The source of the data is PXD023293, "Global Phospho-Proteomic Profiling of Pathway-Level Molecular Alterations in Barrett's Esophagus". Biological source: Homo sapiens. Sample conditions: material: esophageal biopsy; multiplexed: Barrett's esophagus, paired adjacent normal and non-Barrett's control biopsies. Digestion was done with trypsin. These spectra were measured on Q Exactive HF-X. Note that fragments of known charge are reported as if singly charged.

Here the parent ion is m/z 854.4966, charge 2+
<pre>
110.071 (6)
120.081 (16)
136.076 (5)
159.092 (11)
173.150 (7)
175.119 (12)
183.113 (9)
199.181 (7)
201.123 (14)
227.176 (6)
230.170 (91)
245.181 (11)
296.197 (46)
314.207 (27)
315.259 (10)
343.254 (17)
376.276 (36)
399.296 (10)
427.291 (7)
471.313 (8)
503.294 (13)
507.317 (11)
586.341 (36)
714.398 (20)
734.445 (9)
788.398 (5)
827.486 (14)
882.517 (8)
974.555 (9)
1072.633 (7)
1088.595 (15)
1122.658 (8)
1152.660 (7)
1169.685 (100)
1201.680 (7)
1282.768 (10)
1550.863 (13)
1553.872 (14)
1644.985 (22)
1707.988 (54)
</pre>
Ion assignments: 120.081 immonium F; 230.170 cleaved tag; 315.259 a1; 343.254 b1; 376.276 y1; 471.313 b2; 507.317 y2; 586.341 b3; 714.398 b4; 734.445 y4; 827.486 b5; 974.555 b6; 1088.595 b7; 1122.658 y7; 1201.680 b8; 1707.988 parent
Best hit: (tmt)-LQDQIFNLMK(tmt)
How sure: very strong, 99%
PTMs: a TMT 6/10/11-plex tag on the N-terminus and a TMT 6/10/11-plex tag on K10; Formula: C72[13C]8H132N16[15N]2O20S; Bonds covered: 9 of 9; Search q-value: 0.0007; Precursor neutral mass: 1706.979 Da; Residues whose order the peaks leave open: none